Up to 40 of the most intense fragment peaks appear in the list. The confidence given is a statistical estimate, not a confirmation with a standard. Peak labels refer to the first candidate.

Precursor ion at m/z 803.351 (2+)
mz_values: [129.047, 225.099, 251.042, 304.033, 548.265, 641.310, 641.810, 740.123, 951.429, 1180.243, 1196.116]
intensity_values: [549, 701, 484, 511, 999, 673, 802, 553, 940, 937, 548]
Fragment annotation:
m/z 641.310: b5
Peptide: QQQQQDC[+57.0215]EEKER
Estimated confidence: 0.60
Other contenders: something unlisted [0.40]

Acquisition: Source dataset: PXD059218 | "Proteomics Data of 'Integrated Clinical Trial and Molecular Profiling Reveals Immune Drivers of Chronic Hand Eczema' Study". Derived from Homo sapiens. Recorded for this sample: material: skin. The digesting enzyme was trypsin. Instrument: Orbitrap Exploris 480, HCD.